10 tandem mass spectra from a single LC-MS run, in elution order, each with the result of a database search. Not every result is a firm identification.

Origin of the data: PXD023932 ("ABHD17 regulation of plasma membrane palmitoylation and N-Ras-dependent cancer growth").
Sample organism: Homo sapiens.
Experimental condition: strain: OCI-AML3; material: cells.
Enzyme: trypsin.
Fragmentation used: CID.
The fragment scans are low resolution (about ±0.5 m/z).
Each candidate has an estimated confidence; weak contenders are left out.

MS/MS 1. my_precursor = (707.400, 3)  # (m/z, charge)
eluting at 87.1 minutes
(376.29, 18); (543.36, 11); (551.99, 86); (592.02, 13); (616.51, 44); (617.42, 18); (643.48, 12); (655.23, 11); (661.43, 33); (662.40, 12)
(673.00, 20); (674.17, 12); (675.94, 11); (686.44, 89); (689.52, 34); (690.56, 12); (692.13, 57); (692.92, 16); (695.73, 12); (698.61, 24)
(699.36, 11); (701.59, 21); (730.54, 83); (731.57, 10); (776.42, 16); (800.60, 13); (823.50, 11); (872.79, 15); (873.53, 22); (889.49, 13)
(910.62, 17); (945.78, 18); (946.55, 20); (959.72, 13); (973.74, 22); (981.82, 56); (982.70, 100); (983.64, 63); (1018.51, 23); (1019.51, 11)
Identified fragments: 376.29 -> y1 +K(tmt), 661.43 -> y4 +S(fo)AV, 776.42 -> y5 +D, 889.49 -> y6 +I, 1018.51 -> y7 +E, 910.62 -> y13²⁺, 543.36 -> b4, 551.99 -> b7²⁺ +SK(tmt)D, 616.51 -> b8²⁺ +E, 673.00 -> b9²⁺ +I, 730.54 -> b10²⁺ +D, 823.50 -> b12²⁺ +S(fo)A, 643.48 -> y4-H2O, 701.59 -> prec-H2O³⁺, 662.40 -> y4 isotope, 1019.51 -> y7 isotope
Best hit: (tmt)-AGNASK(tmt)DEIDS(fo)AVK(tmt) - 0.85

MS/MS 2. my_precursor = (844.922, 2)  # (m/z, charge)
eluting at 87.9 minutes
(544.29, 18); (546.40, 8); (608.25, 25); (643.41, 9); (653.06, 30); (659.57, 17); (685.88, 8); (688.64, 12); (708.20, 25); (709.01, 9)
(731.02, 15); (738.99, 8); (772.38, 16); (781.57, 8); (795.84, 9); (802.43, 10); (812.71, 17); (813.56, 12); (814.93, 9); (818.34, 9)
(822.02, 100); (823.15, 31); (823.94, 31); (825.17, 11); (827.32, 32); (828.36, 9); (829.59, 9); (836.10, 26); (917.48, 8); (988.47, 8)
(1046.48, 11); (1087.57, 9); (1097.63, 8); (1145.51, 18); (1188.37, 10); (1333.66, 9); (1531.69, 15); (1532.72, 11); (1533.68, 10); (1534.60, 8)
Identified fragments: 917.48 -> y7, 1046.48 -> y8 +E, 1145.51 -> y9 +V, 544.29 -> b3 +(tmt)-GQE, 643.41 -> b4 +V, 772.38 -> b5 +E, 988.47 -> b7 +TS(fo), 1087.57 -> b8 +V, 1333.66 -> b10-H2O, 836.10 -> prec-H2O²⁺
Best hit: (tmt)-GQEVETS(fo)VTYYR - 0.50; else (tmt)-GQEVET(fo)SVTYYR - 0.35
Same sequence; the site is what is uncertain.

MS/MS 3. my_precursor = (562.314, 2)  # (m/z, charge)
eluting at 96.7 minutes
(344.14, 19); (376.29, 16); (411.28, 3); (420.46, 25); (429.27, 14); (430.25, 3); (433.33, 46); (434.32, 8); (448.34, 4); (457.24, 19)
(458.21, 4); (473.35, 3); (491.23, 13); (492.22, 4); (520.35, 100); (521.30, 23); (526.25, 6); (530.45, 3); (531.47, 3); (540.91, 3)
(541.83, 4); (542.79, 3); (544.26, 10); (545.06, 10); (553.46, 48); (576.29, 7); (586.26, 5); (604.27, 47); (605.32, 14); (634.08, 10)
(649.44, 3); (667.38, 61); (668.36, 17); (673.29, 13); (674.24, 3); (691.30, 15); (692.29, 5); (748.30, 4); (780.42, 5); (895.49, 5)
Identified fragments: 376.29 -> y1 +K(tmt), 433.33 -> y2 +G, 520.35 -> y3 +S, 667.38 -> y4 +F, 780.42 -> y5 +L, 895.49 -> y6 +D, 448.34 -> y6²⁺, 344.14 -> b3 +IDD, 457.24 -> b4 +L, 604.27 -> b5 +F, 691.30 -> b6 +S, 748.30 -> b7 +G, 649.44 -> y4-H2O, 586.26 -> b5-H2O, 673.29 -> b6-H2O, 429.27 -> a4, 576.29 -> a5, 553.46 -> prec-H2O²⁺, 434.32 -> y2 isotope, 458.21 -> b4 isotope, 521.30 -> y3 isotope, 605.32 -> b5 isotope, 668.36 -> y4 isotope, 674.24 -> b6-H2O isotope, 692.29 -> b6 isotope
Best hit: IDDLFSGK(tmt) - 0.99

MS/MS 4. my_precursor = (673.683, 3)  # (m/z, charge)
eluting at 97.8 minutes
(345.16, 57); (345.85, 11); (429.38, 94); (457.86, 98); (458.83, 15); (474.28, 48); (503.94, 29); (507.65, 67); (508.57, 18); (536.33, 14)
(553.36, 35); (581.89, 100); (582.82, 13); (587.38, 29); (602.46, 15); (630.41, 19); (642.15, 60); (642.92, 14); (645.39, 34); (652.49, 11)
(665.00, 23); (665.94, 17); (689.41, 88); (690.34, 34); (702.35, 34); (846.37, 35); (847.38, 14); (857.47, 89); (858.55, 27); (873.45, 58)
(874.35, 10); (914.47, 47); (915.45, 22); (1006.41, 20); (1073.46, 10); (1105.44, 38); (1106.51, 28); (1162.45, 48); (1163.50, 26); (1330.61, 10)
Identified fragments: 689.41 -> y4, 345.16 -> y4²⁺, 857.47 -> y6 +PA, 429.38 -> y6²⁺, 914.47 -> y7 +G, 457.86 -> y7²⁺, 507.65 -> y8²⁺ +V, 587.38 -> y9²⁺ +C(cam), 846.37 -> b6, 1006.41 -> b7 +C(cam), 503.94 -> b7²⁺, 1105.44 -> b8 +V, 553.36 -> b8²⁺, 1162.45 -> b9 +G, 581.89 -> b9²⁺, 630.41 -> b10²⁺ +P, 1330.61 -> b11 +A, 474.28 -> y2-NH3, 690.34 -> y4 isotope, 847.38 -> b6 isotope, 858.55 -> y6 isotope, 915.45 -> y7 isotope, 1106.51 -> b8 isotope, 1163.50 -> b9 isotope
Best hit: (tmt)-MADEAVC(cam)VGPAPTS(fo)K(tmt) - 0.20; else (tmt)-MADEAVC(cam)VGPAPT(fo)SK(tmt) - 0.15
Same sequence; the site is what is uncertain.

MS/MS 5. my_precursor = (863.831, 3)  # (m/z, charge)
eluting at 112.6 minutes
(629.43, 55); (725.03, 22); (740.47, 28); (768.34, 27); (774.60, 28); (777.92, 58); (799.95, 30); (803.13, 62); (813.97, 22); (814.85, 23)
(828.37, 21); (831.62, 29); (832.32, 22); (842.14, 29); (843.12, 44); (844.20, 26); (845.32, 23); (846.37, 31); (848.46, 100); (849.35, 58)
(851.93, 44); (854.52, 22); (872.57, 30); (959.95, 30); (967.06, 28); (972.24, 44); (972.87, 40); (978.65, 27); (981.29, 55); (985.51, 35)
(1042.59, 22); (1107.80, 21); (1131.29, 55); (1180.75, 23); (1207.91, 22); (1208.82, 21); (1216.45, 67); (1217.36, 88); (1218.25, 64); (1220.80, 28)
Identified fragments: 629.43 -> y4, 725.03 -> y11²⁺, 774.60 -> y12²⁺ +V, 803.13 -> y13²⁺ +G, 959.95 -> y16²⁺ +SLI, 1131.29 -> y19²⁺ +NNS(fo), 872.57 -> b6, 985.51 -> b7 +I, 1042.59 -> b8 +G, 846.37 -> b14²⁺, 981.29 -> b16²⁺ +LR, 1107.80 -> b19²⁺ +PGV, 854.52 -> b6-H2O, 1180.75 -> b10-H2O
Best hit: (tmt)-VNNS(fo)SLIGVGYTQTLRPGVK(tmt) - 0.20; else (tmt)-VNNSS(fo)LIGVGYTQTLRPGVK(tmt) - 0.15
Same sequence; the site is what is uncertain.

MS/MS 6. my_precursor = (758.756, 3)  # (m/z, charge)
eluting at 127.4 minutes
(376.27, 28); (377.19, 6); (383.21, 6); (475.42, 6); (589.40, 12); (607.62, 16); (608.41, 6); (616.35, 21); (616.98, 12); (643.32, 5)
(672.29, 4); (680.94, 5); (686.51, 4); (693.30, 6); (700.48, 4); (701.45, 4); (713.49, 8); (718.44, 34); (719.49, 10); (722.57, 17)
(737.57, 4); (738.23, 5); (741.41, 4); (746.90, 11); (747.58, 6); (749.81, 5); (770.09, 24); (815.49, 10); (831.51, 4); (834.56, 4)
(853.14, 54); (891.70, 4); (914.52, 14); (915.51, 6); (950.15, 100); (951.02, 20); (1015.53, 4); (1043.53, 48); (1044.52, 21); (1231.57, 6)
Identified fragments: 376.27 -> y1 +K(tmt), 475.42 -> y2 +V, 589.40 -> y3 +N, 718.44 -> y4 +E, 831.51 -> y5 +I, 1231.57 -> y9, 616.35 -> y9²⁺, 680.94 -> y10²⁺ +E, 686.51 -> b4, 815.49 -> b5 +E, 914.52 -> b6 +V, 1043.53 -> b7 +E, 722.57 -> b11²⁺, 950.15 -> b15²⁺, 700.48 -> y4-H2O, 701.45 -> y4-NH3, 607.62 -> y9-H2O²⁺, 713.49 -> b11-H2O²⁺, 770.09 -> b12-H2O²⁺, 834.56 -> b13-H2O²⁺, 377.19 -> y1 isotope, 719.49 -> y4 isotope, 1044.52 -> b7 isotope
Best hit: (tmt)-T(fo)ITLEVEPSDTIENVK(tmt) - 0.50; else (tmt)-TIT(fo)LEVEPSDTIENVK(tmt) - 0.40
Same sequence; the site is what is uncertain.

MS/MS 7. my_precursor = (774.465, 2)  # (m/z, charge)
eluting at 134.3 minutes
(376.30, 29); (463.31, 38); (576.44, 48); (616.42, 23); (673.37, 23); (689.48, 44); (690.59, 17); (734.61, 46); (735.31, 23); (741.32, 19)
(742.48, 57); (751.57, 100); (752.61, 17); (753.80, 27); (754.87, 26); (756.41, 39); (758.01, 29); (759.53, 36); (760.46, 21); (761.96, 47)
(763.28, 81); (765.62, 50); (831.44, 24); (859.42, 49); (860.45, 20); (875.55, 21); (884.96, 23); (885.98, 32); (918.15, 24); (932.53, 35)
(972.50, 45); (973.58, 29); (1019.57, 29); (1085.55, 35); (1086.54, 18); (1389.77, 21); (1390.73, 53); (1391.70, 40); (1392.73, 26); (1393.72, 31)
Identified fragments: 376.30 -> y1 +K(tmt), 463.31 -> y2 +S, 576.44 -> y3 +L, 689.48 -> y4 +I, 875.55 -> y5 +W, 932.53 -> y6 +G, 1019.57 -> y7 +S, 616.42 -> b4, 673.37 -> b5 +G, 859.42 -> b6 +W, 972.50 -> b7 +I, 1085.55 -> b8 +L, 831.44 -> a6, 765.62 -> prec-H2O²⁺, 690.59 -> y4 isotope, 860.45 -> b6 isotope, 973.58 -> b7 isotope, 1086.54 -> b8 isotope
Best hit: (tmt)-GT(fo)LSGWILSK(tmt) - 0.80; else (tmt)-GTLS(fo)GWILSK(tmt) - 0.05
Same sequence; the site is what is uncertain.

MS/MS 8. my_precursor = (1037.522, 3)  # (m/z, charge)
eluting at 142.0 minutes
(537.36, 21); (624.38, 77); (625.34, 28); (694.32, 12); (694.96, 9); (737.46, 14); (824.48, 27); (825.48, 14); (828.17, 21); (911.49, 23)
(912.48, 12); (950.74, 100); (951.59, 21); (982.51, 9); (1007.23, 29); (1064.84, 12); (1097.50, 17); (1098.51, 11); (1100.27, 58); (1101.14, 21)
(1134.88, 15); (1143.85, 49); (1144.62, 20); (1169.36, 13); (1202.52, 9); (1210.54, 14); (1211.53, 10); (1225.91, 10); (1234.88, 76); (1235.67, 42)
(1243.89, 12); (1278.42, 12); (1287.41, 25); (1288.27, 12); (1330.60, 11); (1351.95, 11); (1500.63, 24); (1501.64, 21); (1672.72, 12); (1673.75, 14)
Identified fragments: 537.36 -> y4, 624.38 -> y5 +S, 737.46 -> y6 +L, 824.48 -> y7 +S, 911.49 -> y8 +S, 982.51 -> y9 +A, 1097.50 -> y10 +D, 1210.54 -> y11 +L, 1202.52 -> b9, 1330.60 -> b10 +Q, 694.32 -> b11²⁺ +G, 1500.63 -> b12 +L, 1672.72 -> b14 +TA, 950.74 -> b16²⁺ +QV, 1007.23 -> b17²⁺ +L, 1064.84 -> b18²⁺ +D, 1100.27 -> b19²⁺ +A, 1143.85 -> b20²⁺ +S, 1243.89 -> b22²⁺ +SL, 1287.41 -> b23²⁺ +S, 828.17 -> b14-H2O²⁺, 1134.88 -> b20-H2O²⁺, 1234.88 -> b22-H2O²⁺, 1278.42 -> b23-H2O²⁺, 1351.95 -> b24-H2O²⁺, 625.34 -> y5 isotope, 825.48 -> y7 isotope, 912.48 -> y8 isotope, 1098.51 -> y10 isotope, 1211.53 -> y11 isotope, 1501.64 -> b12 isotope, 1673.75 -> b14 isotope
Best hit: (tmt)-VLSGQDDEEQGLTAQVLDASSLSFNTR as its M+1 isotope - 0.85

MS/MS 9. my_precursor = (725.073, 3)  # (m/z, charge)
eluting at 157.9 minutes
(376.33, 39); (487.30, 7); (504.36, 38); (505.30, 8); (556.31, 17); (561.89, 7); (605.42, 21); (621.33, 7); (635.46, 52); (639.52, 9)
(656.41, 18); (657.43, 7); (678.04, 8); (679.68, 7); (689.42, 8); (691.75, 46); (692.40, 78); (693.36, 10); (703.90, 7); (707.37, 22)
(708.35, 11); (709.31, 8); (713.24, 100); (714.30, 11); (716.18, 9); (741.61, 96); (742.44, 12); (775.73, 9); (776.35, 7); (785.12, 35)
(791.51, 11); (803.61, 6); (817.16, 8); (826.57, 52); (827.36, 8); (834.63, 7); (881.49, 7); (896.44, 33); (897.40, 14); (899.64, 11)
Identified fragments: 376.33 -> y1 +K(tmt), 504.36 -> y2 +Q, 605.42 -> y3 +T, 692.40 -> y4 +S, 791.51 -> y5 +V, 639.52 -> y9²⁺, 826.57 -> y12²⁺ +NFL, 896.44 -> b5, 561.89 -> b7²⁺ +PE, 635.46 -> b8²⁺ +F, 691.75 -> b9²⁺ +L, 741.61 -> b10²⁺ +V, 785.12 -> b11²⁺ +S, 899.64 -> b13²⁺ +TQ, 487.30 -> y2-NH3, 505.30 -> y2 isotope, 693.36 -> y4 isotope, 897.40 -> b5 isotope
Best hit: (tmt)-T(fo)YNFLPEFLVSTQK(tmt) - 0.85

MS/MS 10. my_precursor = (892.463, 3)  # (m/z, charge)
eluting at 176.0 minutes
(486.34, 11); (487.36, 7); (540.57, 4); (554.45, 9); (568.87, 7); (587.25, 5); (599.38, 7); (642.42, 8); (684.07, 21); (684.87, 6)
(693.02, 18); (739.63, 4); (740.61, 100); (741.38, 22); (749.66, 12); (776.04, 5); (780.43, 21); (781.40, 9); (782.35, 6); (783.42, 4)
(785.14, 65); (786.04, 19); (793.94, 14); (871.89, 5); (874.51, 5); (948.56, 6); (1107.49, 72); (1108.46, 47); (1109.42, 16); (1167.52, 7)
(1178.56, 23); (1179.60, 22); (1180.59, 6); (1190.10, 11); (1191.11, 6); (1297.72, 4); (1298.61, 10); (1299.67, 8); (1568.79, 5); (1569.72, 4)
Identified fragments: 1107.49 -> y10, 554.45 -> y10²⁺, 1178.56 -> y11 +A, 780.43 -> b5, 568.87 -> b9²⁺, 642.42 -> b10²⁺ +F, 693.02 -> b11²⁺ +T, 749.66 -> b12²⁺ +L, 1568.79 -> b13 +A, 785.14 -> b13²⁺, 684.07 -> b11-H2O²⁺, 740.61 -> b12-H2O²⁺, 776.04 -> b13-H2O²⁺, 781.40 -> b5 isotope, 1108.46 -> y10 isotope, 1569.72 -> b13 isotope
Best hit: (tmt)-APPWVPAMGFTLAPS(fo)LGC(cam)FVGSR - 0.35